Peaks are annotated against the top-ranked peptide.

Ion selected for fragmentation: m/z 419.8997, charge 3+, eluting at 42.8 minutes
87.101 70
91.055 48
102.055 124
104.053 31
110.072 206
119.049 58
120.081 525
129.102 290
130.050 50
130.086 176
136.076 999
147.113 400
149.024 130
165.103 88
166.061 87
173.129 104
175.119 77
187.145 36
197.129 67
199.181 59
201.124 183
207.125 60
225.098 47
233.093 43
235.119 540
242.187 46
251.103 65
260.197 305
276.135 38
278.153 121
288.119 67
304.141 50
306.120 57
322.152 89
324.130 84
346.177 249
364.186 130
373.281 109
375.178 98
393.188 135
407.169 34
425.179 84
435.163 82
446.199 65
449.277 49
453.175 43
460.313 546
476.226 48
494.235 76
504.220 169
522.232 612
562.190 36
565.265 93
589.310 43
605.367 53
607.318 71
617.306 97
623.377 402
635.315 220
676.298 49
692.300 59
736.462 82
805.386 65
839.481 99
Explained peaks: {"imm. E": 102.055, "imm. H": 110.072, "y1-18": 129.102, "y1-17": 130.086, "imm. Y": 136.076, "y1": 147.113, "int(SL-28)": 173.129, "y3^2": 187.145, "int(SL)": 201.124, "a2": 207.125, "int(HS)": 225.098, "int(YS-18)": 233.093, "b2": 235.119, "y2-18": 242.187, "int(YS)": 251.103, "y2": 260.197, "int(SAE)": 288.119, "b3-18": 304.141, "b3": 322.152, "int(LYS-18)": 346.177, "int(LYS)": 364.186, "y3": 373.281, "b4-18": 375.178, "b4": 393.188, "int(HSAE)": 425.179, "y4": 460.313, "a5": 494.235, "b5-18": 504.220, "b5": 522.232, "y5-18": 605.367, "a6": 607.318, "b6-18": 617.306, "y5": 623.377, "b6": 635.315, "y6": 736.462}
Hits:
  PHSAELYSLIK (prob. 0.99)
Molecular formula: C58H92N14O17 | Monoisotopic mass: 1256.6765 Da | Precursor error: +0.6 ppm | Matched intensity: 75% | Cleavages seen: 9 of 10 | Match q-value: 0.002 | Protein match: Probable sugar-binding periplasmic protein (FUT82_15225, A0A0B7GUY2) | Neutral mass: 1256.677 Da | Residues the ladder does not order: P1-H2

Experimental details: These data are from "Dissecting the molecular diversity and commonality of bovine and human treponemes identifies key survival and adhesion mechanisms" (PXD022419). Recorded for this sample: organism: Treponema phagedenis; material: cell pellet. Proteolysis was carried out with trypsin. Run on Q Exactive.